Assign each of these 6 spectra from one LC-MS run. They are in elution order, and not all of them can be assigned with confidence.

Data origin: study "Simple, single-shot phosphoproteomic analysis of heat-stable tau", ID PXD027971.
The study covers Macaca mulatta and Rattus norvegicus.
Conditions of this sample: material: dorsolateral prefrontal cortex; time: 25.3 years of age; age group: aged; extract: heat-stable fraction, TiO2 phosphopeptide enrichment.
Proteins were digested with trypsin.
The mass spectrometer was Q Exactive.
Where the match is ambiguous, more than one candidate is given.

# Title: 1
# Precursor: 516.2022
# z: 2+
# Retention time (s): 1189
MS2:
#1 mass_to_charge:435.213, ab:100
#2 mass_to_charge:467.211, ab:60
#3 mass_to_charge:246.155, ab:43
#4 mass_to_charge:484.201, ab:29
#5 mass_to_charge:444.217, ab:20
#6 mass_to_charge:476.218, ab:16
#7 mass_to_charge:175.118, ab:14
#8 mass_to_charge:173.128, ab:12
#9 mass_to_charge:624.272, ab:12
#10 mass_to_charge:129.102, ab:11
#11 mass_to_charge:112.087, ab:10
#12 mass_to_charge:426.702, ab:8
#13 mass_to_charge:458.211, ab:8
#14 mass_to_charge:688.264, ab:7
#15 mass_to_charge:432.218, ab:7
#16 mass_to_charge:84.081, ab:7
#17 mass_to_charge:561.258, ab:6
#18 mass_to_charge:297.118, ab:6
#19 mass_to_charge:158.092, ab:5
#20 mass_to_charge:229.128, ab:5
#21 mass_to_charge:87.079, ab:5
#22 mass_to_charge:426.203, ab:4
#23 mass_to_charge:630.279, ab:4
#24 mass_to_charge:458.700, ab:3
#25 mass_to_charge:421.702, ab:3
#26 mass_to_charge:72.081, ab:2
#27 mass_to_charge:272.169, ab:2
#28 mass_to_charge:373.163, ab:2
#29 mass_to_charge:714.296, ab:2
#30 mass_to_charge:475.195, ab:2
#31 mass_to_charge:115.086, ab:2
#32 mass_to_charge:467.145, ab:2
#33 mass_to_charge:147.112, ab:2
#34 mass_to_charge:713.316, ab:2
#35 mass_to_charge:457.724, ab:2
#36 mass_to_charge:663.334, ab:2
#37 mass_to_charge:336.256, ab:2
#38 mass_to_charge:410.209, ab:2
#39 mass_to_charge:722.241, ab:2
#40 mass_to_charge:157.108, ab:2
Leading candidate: RM(ox)S(ph)EGEAR
Assignment confidence: 0.99
Calculated mass: 1030.3903 Da; Backbone bonds with an ion: 4 of 7; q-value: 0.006
Explained peaks: prec-H3PO4++ at 467.21; y_2+ at 246.16; prec-CH4SO++ at 484.20; y_1+ at 175.12; immonium R-NH3 at 112.09; b_6-H3PO4+ at 688.26; y_4+ at 432.22; y_5+ at 561.26; y_1-NH3+ at 158.09; y_2-NH3+ at 229.13; y_6-H3PO4+ at 630.28; b_3-H3PO4+ at 373.16; y_1-H2O+ at 157.11

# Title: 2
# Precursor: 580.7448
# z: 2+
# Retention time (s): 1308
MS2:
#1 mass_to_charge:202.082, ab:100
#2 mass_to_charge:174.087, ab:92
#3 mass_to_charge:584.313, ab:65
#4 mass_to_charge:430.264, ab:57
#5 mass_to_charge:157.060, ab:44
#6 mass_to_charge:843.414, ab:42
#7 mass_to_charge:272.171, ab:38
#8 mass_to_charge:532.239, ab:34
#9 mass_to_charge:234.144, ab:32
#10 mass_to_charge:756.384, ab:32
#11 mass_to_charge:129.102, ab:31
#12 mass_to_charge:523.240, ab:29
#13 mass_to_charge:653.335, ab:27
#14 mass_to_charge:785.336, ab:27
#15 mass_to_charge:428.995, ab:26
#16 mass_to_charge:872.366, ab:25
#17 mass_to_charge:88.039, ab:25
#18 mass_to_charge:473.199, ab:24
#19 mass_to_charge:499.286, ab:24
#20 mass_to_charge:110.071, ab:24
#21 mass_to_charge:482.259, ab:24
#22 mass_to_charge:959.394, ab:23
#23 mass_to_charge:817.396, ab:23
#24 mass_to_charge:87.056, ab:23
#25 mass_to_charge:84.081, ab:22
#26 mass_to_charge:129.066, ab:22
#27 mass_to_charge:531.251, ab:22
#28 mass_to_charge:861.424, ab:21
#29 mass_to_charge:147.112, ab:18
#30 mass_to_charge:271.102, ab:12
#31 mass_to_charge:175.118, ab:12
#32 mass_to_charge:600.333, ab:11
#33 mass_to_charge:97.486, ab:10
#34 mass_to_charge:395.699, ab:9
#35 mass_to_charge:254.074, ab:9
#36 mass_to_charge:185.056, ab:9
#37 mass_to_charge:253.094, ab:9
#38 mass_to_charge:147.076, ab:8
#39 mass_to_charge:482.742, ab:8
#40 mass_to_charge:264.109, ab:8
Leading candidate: NSSSSTS(ph)PVSK
Assignment confidence: 0.95
Calculated mass: 1159.4758 Da; Backbone bonds with an ion: 6 of 10; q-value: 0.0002
Explained peaks: b_2+ at 202.08; a_2+ at 174.09; y_4+ at 430.26; y_2+ at 234.14; y_1-H2O+ at 129.10; y_7+ at 785.34; y_8+ at 872.37; y_5-H3PO4+ at 499.29; y_9+ at 959.39; a_1+ at 87.06; immonium K-NH3 at 84.08; y_9-H3PO4+ at 861.42; y_1+ at 147.11; b_3-H2O+ at 271.10; y_6-H3PO4+ at 600.33; b_2-NH3+ at 185.06

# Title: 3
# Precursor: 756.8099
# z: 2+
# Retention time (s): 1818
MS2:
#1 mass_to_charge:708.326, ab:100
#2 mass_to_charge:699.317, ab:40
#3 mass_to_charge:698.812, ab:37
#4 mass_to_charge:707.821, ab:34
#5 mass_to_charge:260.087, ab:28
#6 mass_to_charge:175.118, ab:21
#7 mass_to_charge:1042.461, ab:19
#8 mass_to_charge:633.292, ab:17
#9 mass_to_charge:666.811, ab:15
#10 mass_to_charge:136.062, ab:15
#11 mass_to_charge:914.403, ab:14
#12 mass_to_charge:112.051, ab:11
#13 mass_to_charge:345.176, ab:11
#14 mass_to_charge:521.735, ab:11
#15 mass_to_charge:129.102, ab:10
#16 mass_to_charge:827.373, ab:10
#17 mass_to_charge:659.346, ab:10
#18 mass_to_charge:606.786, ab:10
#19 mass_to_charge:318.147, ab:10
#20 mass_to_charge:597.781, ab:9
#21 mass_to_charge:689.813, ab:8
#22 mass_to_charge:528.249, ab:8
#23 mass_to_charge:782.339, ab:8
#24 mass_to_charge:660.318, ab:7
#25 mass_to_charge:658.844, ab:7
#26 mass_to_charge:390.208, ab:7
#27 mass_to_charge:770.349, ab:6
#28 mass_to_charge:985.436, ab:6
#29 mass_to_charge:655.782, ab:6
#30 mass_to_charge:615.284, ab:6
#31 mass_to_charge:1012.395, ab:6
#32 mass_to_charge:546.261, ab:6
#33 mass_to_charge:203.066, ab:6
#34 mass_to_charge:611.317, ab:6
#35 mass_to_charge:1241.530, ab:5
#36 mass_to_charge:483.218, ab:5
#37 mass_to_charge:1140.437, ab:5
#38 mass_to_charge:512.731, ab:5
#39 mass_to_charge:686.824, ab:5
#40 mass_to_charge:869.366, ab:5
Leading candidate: SDGLGASGHSSS(ph)TNR
Assignment confidence: 0.55
Next best: SDGLGASGHSS(ph)STNR (0.40)
Explained peaks, assuming the first: prec-H3PO4++ at 707.82; b_3+ at 260.09; y_1+ at 175.12; y_11-H3PO4+ at 1042.46; y_6-H3PO4+ at 633.29; y_9-H3PO4+ at 914.40; y_11-H3PO4++ at 521.74; y_8-H3PO4+ at 827.37; y_13-H3PO4++ at 606.79; b_9+ at 782.34; y_3+ at 390.21; y_7-H3PO4+ at 770.35; y_10-H3PO4+ at 985.44; y_13++ at 655.78; y_5-H3PO4+ at 546.26; b_2+ at 203.07; b_6-H2O+ at 483.22; y_11+ at 1140.44; b_10+ at 869.37

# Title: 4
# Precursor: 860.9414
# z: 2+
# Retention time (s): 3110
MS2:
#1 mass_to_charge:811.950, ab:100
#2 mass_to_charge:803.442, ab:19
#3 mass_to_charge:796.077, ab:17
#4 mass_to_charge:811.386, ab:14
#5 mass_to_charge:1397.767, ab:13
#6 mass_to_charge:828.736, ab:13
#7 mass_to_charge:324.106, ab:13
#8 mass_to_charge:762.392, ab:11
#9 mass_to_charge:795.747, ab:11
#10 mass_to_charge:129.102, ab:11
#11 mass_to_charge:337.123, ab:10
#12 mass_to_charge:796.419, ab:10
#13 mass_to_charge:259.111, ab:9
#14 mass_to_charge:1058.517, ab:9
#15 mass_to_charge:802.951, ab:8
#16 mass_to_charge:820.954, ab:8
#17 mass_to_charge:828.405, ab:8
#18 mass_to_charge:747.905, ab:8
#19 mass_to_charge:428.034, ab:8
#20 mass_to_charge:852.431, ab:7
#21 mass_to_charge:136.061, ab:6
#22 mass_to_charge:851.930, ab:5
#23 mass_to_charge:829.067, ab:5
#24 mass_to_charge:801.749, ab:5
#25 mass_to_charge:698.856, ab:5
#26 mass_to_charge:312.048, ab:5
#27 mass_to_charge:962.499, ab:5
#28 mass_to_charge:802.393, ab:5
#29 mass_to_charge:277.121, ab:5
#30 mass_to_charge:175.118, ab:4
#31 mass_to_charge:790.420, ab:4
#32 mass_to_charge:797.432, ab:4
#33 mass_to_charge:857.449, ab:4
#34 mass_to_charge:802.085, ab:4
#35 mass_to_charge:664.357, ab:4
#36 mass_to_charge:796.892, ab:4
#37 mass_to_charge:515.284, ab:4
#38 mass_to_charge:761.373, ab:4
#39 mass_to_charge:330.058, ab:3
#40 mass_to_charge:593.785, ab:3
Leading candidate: RS(ph)PVSTRPLPSTSQK
Assignment confidence: 0.55
Explained peaks: prec-H3PO4++ at 811.95; y_13+ at 1397.77; b_2+ at 324.11; y_1-H2O+ at 129.10; prec-NH3++ at 852.43; prec-H2O++ at 851.93

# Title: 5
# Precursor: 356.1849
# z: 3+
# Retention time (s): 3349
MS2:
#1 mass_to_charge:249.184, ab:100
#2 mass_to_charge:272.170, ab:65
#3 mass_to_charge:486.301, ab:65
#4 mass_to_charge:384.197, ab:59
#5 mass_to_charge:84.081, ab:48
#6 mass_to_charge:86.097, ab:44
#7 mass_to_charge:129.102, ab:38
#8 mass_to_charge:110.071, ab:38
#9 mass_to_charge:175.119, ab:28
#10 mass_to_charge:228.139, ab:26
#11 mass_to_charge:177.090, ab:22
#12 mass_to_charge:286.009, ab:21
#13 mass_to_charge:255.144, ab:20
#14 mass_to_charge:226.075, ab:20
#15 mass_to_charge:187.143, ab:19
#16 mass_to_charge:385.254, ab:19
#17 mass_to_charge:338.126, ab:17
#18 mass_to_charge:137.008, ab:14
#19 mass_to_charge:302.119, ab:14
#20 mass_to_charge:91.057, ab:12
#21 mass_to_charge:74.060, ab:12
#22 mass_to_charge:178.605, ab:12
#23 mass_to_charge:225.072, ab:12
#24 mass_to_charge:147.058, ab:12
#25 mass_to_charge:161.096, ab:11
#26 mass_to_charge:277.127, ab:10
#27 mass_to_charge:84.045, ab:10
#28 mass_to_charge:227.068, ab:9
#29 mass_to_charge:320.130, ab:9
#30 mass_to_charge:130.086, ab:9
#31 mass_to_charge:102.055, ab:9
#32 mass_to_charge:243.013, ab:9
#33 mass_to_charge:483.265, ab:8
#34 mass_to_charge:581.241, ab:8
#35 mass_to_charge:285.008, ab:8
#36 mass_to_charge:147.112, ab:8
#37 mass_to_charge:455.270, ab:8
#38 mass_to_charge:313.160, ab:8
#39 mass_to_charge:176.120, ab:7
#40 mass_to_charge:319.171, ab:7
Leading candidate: S(ph)RSAVTLPR
Assignment confidence: 0.55
Next best: SRS(ph)AVTLPR (0.45)
Explained peaks, assuming the first: y_2+ at 272.17; y_4+ at 486.30; b_4-H3PO4+ at 384.20; immonium L/I at 86.10; y_1+ at 175.12; y_2-NH3+ at 255.14; y_3+ at 385.25; immonium T at 74.06; b_5-H3PO4+ at 483.27; b_5+ at 581.24; b_3-H3PO4+ at 313.16; y_1+ isotope at 176.12

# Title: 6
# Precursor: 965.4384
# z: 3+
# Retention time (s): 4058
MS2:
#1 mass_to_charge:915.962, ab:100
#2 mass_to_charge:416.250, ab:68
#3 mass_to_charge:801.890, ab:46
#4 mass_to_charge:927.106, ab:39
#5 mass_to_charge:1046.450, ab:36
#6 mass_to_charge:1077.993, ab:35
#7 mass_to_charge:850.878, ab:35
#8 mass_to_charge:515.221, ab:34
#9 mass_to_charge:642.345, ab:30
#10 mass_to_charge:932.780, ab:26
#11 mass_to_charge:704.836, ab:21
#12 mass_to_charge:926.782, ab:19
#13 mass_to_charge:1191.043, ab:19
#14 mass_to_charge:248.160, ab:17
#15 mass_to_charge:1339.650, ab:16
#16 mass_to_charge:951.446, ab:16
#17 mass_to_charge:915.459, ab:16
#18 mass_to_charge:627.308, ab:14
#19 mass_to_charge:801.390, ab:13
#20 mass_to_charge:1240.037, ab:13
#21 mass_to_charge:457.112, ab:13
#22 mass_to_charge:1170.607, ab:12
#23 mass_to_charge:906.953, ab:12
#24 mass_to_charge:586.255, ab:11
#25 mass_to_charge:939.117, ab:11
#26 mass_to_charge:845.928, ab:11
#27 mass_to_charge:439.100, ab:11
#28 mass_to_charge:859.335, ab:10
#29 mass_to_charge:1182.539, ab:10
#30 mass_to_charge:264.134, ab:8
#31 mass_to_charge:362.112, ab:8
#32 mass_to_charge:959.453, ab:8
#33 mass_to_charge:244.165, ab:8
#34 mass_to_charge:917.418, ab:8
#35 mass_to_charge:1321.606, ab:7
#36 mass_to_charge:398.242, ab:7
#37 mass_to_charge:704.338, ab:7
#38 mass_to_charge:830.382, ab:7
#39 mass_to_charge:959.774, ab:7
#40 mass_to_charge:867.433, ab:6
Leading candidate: RGEGDAPFSEPGTTNTQRPSS(ph)PEPATK
Assignment confidence: 0.75
Next best: RGEGDAPFSEPGTTNTQRPS(ph)SPEPATK (0.10)
Explained peaks, assuming the first: y_4+ at 416.25; b_10+ at 1046.45; b_21-H3PO4++ at 1077.99; b_5+ at 515.22; y_6+ at 642.35; prec-H3PO4+++ at 932.78; b_23-H3PO4++ at 1191.04; y_2+ at 248.16; b_18++ at 951.45; b_23++ at 1240.04; b_6+ at 586.26; b_12-H2O+ at 1182.54; b_9+ at 917.42; y_4-H2O+ at 398.24; b_8+ at 830.38; prec-NH3+++ at 959.77